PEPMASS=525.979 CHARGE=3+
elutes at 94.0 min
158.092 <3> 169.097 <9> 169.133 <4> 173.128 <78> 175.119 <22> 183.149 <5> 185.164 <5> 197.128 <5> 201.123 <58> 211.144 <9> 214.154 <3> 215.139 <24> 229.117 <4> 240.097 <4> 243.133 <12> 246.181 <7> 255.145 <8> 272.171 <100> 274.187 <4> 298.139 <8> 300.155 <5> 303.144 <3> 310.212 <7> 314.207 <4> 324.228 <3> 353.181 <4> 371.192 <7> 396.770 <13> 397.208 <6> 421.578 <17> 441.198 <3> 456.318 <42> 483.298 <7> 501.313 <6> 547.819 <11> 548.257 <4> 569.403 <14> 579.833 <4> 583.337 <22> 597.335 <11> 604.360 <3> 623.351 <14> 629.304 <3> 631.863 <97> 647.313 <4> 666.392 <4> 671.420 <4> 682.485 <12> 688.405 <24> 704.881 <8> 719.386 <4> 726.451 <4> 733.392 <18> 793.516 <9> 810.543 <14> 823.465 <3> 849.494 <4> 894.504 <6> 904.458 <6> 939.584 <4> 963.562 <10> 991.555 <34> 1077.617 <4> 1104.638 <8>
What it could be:
* SLLPAEVLRPVEPR (high)
Modifications: none | Molecular formula: C71H122N20O20 | Share of listed intensity explained: 63% | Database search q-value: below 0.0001 | Protein: Oxidoreductase, FAD-binding protein (SPO3067, Q5LNY6) | Organism: Ruegeria pomeroyi
Assignments: 272.171 is y2, 631.863 is y11^2+, 173.128 is a2, 201.123 is b2, 688.405 is y12^2+, 175.119 is y1, 583.337 is y10^2+, 421.578 is y11^3+, 623.351 is y11-17^2+, 597.335 is y5, 547.819 is y9^2+, 169.097 is int. PA, 211.144 is int. LP, 298.139 is int. PAE, 255.145 is y2-17, 483.298 is y8^2+, 397.208 is int. PAEV, 183.149 is int. LP-28, 197.128 is int. PV, 300.155 is int. AEV, 666.392 is int. PAEVLR, 169.133 is int. PV-28, 229.117 is int. EV, 849.494 is y7-17, 314.207 is b3, 158.092 is y1-17, 324.228 is int. LLP

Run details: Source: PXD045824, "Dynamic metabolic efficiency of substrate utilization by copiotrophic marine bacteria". Species in the dataset: Alteromonas macleodii and Ruegeria pomeroyi DSS-3. Cleavage enzyme: trypsin. The instrument in this experiment was Orbitrap Fusion.